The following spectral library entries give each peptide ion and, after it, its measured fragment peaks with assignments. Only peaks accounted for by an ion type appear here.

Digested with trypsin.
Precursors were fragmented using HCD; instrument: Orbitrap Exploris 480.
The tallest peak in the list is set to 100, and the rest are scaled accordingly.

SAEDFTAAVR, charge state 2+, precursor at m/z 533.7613
102.0549 31 E immonium
120.0808 49 F immonium
131.0815 100 a2
159.0763 94 b2
175.1189 61 y1
288.1189 15 b3
345.2242 21 y3
403.1455 11 b4
416.2608 37 y4
500.2834 24 y5-NH3
517.3127 62 y5
664.3779 61 y6
779.4031 92 y7
890.4359 18 y8-H2O
908.4465 76 y8
Assignment confidence: very high

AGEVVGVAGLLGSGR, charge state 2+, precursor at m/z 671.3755
101.0710 26 a2
102.0549 56 E immonium
129.0657 21 b2
175.1189 10 y1
258.1084 58 b3
286.1398 15 int(GEV)
329.1832 19 a4
357.1763 41 b4
376.1930 16 y4
513.2658 9 b6
659.3845 37 y7
730.4215 54 y8
829.4855 19 y9
886.5098 100 y10
985.5784 43 y11
Assignment confidence: very high

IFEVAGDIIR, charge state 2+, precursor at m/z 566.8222
102.0548 10 E immonium
120.0807 100 F immonium
175.1187 50 y1
199.1803 43 int(II-CO)
227.1749 13 int(II)
228.1343 7 int(VAG)
233.1645 97 a2
244.0929 12 int(AGD)
261.1593 52 b2
277.1183 19 int(FE)
288.2036 15 y2
357.1772 7 int(EVAG)
376.1848 7 int(FEV)
390.2011 25 b3
401.2862 21 y3
573.3366 24 y5
644.3730 49 y6
743.4462 44 y7
854.4731 9 y8-H2O
872.4814 75 y8
Assignment confidence: very high

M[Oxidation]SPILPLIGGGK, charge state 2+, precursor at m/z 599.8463
129.1019 11 y1-H2O
147.1126 7 y1
171.0766 7 b2-CH4SO
207.0795 58 a2
235.0744 51 b2
318.1763 15 y4
324.2272 17 int(PIL)
431.2624 7 y5
445.2124 9 b4
482.8134 19 y10^2
641.3975 100 y7
647.4484 7 int(PILPLI)
754.4827 52 y8
867.5715 16 y9
964.6174 87 y10
1051.6521 7 y11
Assignment confidence: very high

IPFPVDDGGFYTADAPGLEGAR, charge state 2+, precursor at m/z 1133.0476
120.0807 25 F immonium
169.1332 9 int(PV-CO)
175.1189 11 y1
183.1490 26 a2
197.1283 6 int(PV)
211.1438 50 b2
217.1334 12 int(PF-CO)
245.1278 19 int(PF)
303.1771 20 y3
312.1548 12 int(PVD)
340.2027 3 b3-H2O
342.1798 4 int(PFP)
358.2119 31 b3
427.1813 14 int(PVDD)
432.2185 10 y4
441.2486 8 int(PFPV)
455.2650 7 b4
459.2228 3 int(FPVD)
526.3371 5 a5
554.3317 11 b5
556.2726 7 int(PFPVD)
602.3233 5 y6
669.3594 18 b6
682.3463 4 y7-NH3
699.3774 64 y7
770.4142 100 y8
784.3857 20 b7
885.4407 22 y9
898.4243 5 b9
945.4333 6 y19-H2O^2
954.4410 69 y19^2
956.4789 26 y10
1027.9780 20 y20^2
1045.4967 8 b10
1057.5261 36 y11
1067.4921 4 y21-H2O^2
1076.5104 32 y21^2
1124.0452 8 precursor-H2O^2
1208.5520 5 b11
1220.5894 36 y12
1367.6602 12 y13
1424.6841 12 y14
1481.7025 37 y15
1495.6713 21 b14
1566.7078 8 b15
1596.7306 26 y16
1711.7631 25 y17
1810.8290 9 y18
1907.8662 40 y19
2054.9392 14 y20
Assignment confidence: very high